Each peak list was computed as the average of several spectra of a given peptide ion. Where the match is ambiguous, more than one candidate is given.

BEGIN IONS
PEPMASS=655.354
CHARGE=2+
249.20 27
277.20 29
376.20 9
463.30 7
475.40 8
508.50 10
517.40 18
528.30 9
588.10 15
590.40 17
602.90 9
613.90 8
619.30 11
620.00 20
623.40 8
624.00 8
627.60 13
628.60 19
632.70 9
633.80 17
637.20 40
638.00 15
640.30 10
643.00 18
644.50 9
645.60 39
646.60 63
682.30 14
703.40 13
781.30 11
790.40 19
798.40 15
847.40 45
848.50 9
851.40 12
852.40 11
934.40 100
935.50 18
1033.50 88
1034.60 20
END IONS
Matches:
  YLVSGSLDNTIK (prob. 0.99)
Modified residues: none; Theoretical neutral mass: 1308.6925 Da; Explained intensity: 58%; Backbone bonds with an ion: 7 of 11; Stretches of unproven order: Y1-L2, N9-K12
Peaks accounted for:
475.40  y4
590.40  y5
703.40  y6
790.40  y7
847.40  y8
934.40  y9
1033.50  y10
517.40  y10(2+)
277.20  b2
376.20  b3
463.30  b4
249.20  a2
646.60  precursor-H2O(2+)
848.50  y8 13C
935.50  y9 13C
1034.60  y10 13C

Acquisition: The biological material was derived from Schizosaccharomyces pombe. Fragmentation by CID. Fragment masses are of low resolution, good to about 0.5 m/z.